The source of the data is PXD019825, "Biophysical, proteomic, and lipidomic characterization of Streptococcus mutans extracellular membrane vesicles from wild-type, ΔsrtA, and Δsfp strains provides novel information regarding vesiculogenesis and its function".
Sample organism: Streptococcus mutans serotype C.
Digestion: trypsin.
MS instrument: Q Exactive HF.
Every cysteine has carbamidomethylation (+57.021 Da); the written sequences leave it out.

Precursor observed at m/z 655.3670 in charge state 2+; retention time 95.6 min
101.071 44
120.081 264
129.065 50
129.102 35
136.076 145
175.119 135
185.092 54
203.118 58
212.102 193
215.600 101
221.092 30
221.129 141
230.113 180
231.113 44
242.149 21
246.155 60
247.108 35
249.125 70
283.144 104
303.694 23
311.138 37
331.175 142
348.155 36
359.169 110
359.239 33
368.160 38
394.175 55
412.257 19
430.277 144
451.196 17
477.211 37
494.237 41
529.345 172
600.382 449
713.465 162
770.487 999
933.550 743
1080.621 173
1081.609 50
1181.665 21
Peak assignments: y1 +R at 175.119; y2 +A at 246.155; y3 +L at 359.239; y4 +A at 430.277; y5 +V at 529.345; y6 +A at 600.382; y7 +I at 713.465; y8 +G at 770.487; y9 +Y at 933.550; y10 +F at 1080.621; y11 +T at 1181.665; b2 +GA at 129.065; b3 +T at 230.113; b3-H2O at 212.102; b4-H2O at 359.169; a2 at 101.071; int YG at 221.092; int TF-CO at 221.129; int TF-H2O at 231.113; int GIA at 242.149; int TF at 249.125; int FY-CO at 283.144; int FY at 311.138; int FYG at 368.160; F immonium at 120.081; Y immonium at 136.076
Top candidate: GATFYGIAVALAR (0.99)
Chemical formula: C61H96N16O16
Monoisotopic mass: 1308.7190 Da
Error: +0.3 ppm
Share of listed intensity explained: 87%
Bond coverage: 11 of 12
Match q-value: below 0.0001
From protein: L-lactate dehydrogenase (ldh, P26283)